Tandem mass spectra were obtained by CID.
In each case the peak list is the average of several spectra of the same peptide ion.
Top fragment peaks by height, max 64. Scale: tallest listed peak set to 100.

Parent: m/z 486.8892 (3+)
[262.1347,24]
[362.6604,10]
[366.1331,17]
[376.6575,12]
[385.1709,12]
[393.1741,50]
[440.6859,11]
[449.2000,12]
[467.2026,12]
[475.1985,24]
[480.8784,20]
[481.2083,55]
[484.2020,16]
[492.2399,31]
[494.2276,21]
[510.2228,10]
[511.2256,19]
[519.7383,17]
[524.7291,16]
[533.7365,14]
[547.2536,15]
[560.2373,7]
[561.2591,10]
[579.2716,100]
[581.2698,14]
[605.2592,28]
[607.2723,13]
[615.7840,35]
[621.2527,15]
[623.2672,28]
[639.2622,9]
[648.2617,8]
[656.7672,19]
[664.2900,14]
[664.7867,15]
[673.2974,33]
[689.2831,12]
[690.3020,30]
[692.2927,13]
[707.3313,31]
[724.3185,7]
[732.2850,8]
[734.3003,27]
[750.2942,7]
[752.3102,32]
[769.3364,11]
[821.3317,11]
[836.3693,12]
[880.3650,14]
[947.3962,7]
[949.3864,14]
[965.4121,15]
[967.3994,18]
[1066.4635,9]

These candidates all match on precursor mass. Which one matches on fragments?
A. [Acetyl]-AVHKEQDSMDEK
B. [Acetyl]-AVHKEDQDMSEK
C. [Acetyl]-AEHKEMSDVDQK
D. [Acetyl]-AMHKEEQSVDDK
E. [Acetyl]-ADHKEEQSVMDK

E
Matching the b and y ions to the spectrum gives 2 for A, 4 for B, 2 for C, 5 for D and 22 for E.

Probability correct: 99%
Ion assignments: 579.27 (y5) | 481.21 (parent-NH3+++) | 393.17 (y3) | 615.78 (y10++) | 673.30 (y11++) | 752.31 (b6) | 707.33 (y6) | 492.24 (y4) | 690.30 (y6-NH3) | 623.27 (b5) | 605.26 (b5-H2O) | 734.30 (b6-H2O) | 475.20 (b8-H2O++) | 262.13 (y2) | 494.23 (b4) | 480.88 (parent-H2O+++) | 656.77 (b11++) | 967.40 (b8) | 366.13 (b3) | 524.73 (b9-H2O++) | 484.20 (b8++) | 664.79 (y11-NH3++) | 965.41 (y8) | 547.25 (y9++) | 533.74 (b9++) | 664.29 (y11-H2O++) | 949.39 (b8-H2O) | 880.37 (b7) | 607.27 (y10-NH3++) | 449.20 (y11+++) | 836.37 (y7) | 376.66 (b6++) | 440.69 (b7++) | 510.22 (int(DHKE)) | 561.26 (y5-H2O) | 1066.46 (b9) | 648.26 (b11-NH3++) | 724.32 (a6) | 947.40 (y8-H2O)